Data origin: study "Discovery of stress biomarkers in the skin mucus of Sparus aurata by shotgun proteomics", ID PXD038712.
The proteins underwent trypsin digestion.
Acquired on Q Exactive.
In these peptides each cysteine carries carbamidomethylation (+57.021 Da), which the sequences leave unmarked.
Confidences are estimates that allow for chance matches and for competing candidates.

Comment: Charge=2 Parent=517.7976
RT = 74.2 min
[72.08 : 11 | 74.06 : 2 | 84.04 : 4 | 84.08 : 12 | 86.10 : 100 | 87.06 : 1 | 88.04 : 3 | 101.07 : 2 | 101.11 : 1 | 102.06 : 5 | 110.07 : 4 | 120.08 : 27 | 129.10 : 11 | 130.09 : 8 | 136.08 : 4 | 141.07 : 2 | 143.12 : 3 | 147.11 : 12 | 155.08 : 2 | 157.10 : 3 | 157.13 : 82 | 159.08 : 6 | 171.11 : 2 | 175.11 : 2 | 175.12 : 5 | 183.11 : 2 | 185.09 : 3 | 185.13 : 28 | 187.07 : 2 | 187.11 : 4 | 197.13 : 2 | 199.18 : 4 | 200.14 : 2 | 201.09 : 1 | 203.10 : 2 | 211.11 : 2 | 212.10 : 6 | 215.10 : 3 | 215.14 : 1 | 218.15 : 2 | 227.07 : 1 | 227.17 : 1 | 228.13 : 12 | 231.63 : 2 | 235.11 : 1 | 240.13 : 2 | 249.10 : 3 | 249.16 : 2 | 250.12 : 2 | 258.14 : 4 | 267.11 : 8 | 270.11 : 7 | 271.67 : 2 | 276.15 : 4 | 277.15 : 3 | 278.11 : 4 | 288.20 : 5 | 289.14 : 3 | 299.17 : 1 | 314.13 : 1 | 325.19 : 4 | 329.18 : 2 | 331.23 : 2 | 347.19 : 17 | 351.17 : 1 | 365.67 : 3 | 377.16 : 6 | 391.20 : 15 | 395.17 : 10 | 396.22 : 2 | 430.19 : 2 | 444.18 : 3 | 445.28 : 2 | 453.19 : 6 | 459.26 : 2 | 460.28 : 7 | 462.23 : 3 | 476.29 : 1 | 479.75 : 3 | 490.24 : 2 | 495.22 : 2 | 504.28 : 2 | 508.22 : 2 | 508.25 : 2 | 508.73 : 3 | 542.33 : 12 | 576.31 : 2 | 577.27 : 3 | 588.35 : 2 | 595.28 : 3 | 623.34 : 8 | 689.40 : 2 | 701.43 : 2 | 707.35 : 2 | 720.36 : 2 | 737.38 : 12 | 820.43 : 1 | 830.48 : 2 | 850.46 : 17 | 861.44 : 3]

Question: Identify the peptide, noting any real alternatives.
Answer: AILNYIAEK (confidence 99%)

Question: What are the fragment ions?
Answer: 84.04 E-H2O immonium, 84.08 K-NH3 immonium, 86.10 L/I immonium, 87.06 N immonium, 101.11 K immonium, 102.06 E immonium, 129.10 y1-H2O, 130.09 y1-NH3, 136.08 Y immonium, 147.11 y1, 157.13 a2, 185.13 b2, 199.18 int. IL-CO, 200.14 int. LN-CO, 201.09 int. AE, 227.17 int. IL, 228.13 int. LN, 249.16 int. YI-CO, 250.12 int. NY-CO, 258.14 y2-H2O, 276.15 y2, 277.15 int. YI, 278.11 int. NY, 329.18 y3-H2O, 347.19 y3, 391.20 int. LNY, 460.28 y4, 462.23 int. NYIA, 504.28 int. ILNY, 623.34 y5, 720.36 y6-NH3, 737.38 y6, 850.46 y7
Likely also present: EHQISPGDFPNLAK, charge 3, m/z 518.27; its peaks: 218.15 y2, 267.11 b2, 331.23 y3, 395.17 b3, 445.28 y4, 508.25 b4, 542.33 y5, 595.28 b5, 689.40 y6